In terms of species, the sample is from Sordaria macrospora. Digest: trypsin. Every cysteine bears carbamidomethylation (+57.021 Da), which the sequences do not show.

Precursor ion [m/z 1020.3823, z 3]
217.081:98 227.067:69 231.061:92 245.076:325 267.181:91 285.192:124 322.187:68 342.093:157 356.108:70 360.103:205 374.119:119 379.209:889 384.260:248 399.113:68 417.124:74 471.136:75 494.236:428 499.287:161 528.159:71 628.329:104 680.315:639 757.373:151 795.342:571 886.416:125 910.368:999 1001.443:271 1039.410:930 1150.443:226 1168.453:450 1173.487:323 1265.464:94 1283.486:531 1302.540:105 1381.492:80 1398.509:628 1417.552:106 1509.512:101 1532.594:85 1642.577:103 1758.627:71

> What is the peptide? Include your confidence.
GKVVDEEEDGDEDDEDDEEDDWDGFR
Reliability: firm, 99%

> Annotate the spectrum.
322.187: y2, 379.209: y3, 494.236: y4, 680.315: y5, 795.342: y6, 910.368: y7, 1039.410: y8, 1168.453: y9, 1283.486: y10, 1398.509: y11, 1642.577: y13, 285.192: b3, 384.260: b4, 499.287: b5, 628.329: b6, 757.373: b7, 886.416: b8, 1001.443: b9, 1173.487: b11, 1302.540: b12, 1417.552: b13, 1532.594: b14, 1150.443: y9-H2O, 1265.464: y10-H2O, 1381.492: y11-NH3, 267.181: b3-H2O, 217.081: int(DE-CO), 227.067: int(DE-H2O), 231.061: int(DD), 245.076: int(DE), 342.093: int(DED-H2O), 356.108: int(DEE-H2O), 360.103: int(DED), 374.119: int(DEE), 417.124: int(EDGD)